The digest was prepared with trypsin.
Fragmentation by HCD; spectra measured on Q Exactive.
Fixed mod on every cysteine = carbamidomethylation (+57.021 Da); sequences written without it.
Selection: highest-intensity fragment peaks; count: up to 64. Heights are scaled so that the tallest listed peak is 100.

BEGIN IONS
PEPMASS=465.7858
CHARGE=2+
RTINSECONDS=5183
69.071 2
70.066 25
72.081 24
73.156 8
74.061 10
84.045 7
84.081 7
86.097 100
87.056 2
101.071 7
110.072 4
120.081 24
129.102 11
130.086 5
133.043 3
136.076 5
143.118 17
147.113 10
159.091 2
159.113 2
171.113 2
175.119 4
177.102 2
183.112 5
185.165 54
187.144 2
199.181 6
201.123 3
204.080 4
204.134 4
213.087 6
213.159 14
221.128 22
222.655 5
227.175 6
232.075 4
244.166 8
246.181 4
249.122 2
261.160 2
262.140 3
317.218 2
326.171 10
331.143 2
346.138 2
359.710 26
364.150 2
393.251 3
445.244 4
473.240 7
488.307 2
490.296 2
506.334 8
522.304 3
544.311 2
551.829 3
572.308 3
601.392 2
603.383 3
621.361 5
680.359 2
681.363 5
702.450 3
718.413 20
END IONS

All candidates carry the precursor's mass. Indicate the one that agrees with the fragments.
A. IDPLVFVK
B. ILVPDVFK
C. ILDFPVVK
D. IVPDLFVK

Option D.

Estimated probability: 0.99
Annotated peaks:
  70.066 P immonium
  72.081 V immonium
  84.081 K-NH3 immonium
  86.097 L/I immonium
  120.081 F immonium
  129.102 y1-H2O
  130.086 y1-NH3
  147.113 y1
  185.165 a2
  213.087 int PD
  213.159 b2
  246.181 y2
  261.160 int LF
  326.171 int PDL
  359.710 y6(2+)
  393.251 y3
  473.240 int PDLF
  506.334 y4
  572.308 int PDLFV
  621.361 y5
  718.413 y6